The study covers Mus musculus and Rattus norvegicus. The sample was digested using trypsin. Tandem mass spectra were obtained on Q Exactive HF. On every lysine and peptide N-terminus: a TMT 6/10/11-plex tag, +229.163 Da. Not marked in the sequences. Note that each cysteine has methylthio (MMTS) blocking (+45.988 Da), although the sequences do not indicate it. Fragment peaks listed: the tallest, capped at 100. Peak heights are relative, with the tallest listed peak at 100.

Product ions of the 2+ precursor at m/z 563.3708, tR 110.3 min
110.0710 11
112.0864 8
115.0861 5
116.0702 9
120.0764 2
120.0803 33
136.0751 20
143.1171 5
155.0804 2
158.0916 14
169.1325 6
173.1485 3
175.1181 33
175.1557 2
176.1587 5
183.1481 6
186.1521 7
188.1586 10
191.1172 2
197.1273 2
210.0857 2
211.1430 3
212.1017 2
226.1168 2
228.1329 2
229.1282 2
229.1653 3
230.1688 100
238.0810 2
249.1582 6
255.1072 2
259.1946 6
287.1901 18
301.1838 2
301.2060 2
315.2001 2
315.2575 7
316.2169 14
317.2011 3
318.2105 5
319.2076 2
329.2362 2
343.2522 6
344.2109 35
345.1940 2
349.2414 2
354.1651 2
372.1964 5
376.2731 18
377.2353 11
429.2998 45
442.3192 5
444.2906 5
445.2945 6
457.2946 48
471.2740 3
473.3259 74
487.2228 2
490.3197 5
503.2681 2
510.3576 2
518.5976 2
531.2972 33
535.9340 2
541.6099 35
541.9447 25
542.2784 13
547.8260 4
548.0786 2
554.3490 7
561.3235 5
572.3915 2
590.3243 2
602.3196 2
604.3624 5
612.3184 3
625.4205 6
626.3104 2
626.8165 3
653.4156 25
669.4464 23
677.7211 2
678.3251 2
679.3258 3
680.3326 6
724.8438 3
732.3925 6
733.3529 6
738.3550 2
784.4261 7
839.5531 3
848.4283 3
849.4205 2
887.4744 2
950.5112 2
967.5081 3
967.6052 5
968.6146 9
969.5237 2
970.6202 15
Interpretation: GGLPVPK
Reliability: 99%
Not ruled out: none close
Molecular formula: C47[13C]8H94N10[15N]2O12 | Precursor mass error: -4.7 ppm | Bond coverage: 6 of 6 | Order taken from the database: none
Ions assigned:
230.1688  tag ion
259.1946  a1
287.1901  b1
316.2169  a2
344.2109  b2
376.2731  y1
429.2998  a3
457.2946  b3
473.3259  y2
554.3490  b4
572.3915  y3
625.4205  a5
653.4156  b5
669.4464  y4
839.5531  y6